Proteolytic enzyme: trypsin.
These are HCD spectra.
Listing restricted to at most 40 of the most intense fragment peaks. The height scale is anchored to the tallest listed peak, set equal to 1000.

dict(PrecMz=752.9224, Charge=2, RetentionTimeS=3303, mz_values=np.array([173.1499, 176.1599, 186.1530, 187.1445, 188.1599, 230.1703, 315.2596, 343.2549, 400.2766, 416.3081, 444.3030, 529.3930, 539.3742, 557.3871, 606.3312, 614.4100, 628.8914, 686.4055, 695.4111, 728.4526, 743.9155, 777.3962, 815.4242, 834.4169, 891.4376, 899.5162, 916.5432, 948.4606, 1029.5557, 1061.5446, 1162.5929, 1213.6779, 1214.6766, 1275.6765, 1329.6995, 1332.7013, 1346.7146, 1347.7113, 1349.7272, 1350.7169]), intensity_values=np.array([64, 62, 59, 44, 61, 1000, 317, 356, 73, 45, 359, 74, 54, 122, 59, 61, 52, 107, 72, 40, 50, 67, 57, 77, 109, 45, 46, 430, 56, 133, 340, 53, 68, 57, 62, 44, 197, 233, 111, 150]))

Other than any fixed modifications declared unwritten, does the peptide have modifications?
Yes, specifically a TMT 6/10/11-plex tag on the N-terminus and a TMT 6/10/11-plex tag on K9.

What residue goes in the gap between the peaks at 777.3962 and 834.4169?
The separation is 57.0207, consistent with glycine (G) at residue mass 57.0215.

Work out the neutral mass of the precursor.
1503.830 Da, calculated as (m/z − 1.00728) × 2.

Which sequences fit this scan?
{"(tmt)-ITIGGGGNK(tmt)DD": "99%"}

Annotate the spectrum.
mz,ion
606.3312,y(3)
777.3962,y(5)
834.4169,y(6)
891.4376,y(7)
948.4606,y(8)
1061.5446,y(9)
1162.5929,y(10)
343.2549,b(1)
444.3030,b(2)
557.3871,b(3)
614.4100,b(4)
728.4526,b(6)
899.5162,b(8)
628.8914,b(9)++
686.4055,b(10)++
539.3742,b(3)-H2O
315.2596,a(1)
416.3081,a(2)
529.3930,a(3)
743.9155,prec-H2O++
230.1703,cleaved tag